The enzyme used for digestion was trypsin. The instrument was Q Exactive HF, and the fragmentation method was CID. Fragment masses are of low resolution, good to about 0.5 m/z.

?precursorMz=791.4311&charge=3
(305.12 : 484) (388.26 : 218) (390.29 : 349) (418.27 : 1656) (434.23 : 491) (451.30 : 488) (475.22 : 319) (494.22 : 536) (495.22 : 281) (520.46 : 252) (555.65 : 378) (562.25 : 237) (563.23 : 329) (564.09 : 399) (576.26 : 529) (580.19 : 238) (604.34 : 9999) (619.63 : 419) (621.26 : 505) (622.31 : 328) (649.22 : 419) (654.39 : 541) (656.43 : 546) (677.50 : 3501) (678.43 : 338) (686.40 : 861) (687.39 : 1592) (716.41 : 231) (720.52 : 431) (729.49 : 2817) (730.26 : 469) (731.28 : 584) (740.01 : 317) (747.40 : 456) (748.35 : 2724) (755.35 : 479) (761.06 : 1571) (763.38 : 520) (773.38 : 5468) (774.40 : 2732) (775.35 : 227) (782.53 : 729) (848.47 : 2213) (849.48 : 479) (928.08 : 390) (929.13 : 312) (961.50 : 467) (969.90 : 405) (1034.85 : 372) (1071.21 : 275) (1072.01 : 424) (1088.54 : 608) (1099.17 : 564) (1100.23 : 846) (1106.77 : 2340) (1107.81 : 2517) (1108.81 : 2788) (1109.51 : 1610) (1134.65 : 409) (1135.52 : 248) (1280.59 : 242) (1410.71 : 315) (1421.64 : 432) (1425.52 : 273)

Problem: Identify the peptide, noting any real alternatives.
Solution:
#1 [TMTpro]-EEAENQEEK[TMTpro]PEK[TMTpro], 0.99

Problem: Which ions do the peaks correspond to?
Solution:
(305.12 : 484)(?) (388.26 : 218)(?) (390.29 : 349)(?) (418.27 : 1656)(?) (434.23 : 491)(b1) (451.30 : 488)(y1) (475.22 : 319)(?) (494.22 : 536)(?) (495.22 : 281)(?) (520.46 : 252)(?) (555.65 : 378)(?) (562.25 : 237)(?) (563.23 : 329)(b2) (564.09 : 399)(?) (576.26 : 529)(?) (580.19 : 238)(?) (604.34 : 9999)(y10^3) (619.63 : 419)(?) (621.26 : 505)(?) (622.31 : 328)(?) (649.22 : 419)(?) (654.39 : 541)(?) (656.43 : 546)(?) (677.50 : 3501)(y3) (678.43 : 338)(y3 iso1) (686.40 : 861)(?) (687.39 : 1592)(?) (716.41 : 231)(?) (720.52 : 431)(?) (729.49 : 2817)(?) (730.26 : 469)(?) (731.28 : 584)(?) (740.01 : 317)(?) (747.40 : 456)(?) (748.35 : 2724)(y7^2) (755.35 : 479)(?) (761.06 : 1571)(?) (763.38 : 520)(b4) (773.38 : 5468)(?) (774.40 : 2732)(?) (775.35 : 227)(?) (782.53 : 729)(?) (848.47 : 2213)(b9^2) (849.48 : 479)(?) (928.08 : 390)(?) (929.13 : 312)(?) (961.50 : 467)(?) (969.90 : 405)(?) (1034.85 : 372)(?) (1071.21 : 275)(?) (1072.01 : 424)(?) (1088.54 : 608)(?) (1099.17 : 564)(?) (1100.23 : 846)(?) (1106.77 : 2340)(?) (1107.81 : 2517)(?) (1108.81 : 2788)(?) (1109.51 : 1610)(y4) (1134.65 : 409)(b7) (1135.52 : 248)(b7 iso1) (1280.59 : 242)(?) (1410.71 : 315)(?) (1421.64 : 432)(?) (1425.52 : 273)(?)

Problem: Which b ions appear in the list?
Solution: b1, b2, b4, b7 and b9.

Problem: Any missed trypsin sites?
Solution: Zero.

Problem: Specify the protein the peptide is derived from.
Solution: Chromodomain-helicase-DNA-binding protein 3 (CHD3, Q12873), residues 1574 to 1585.

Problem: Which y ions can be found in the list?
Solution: y1, y3, y4, y7 and y10.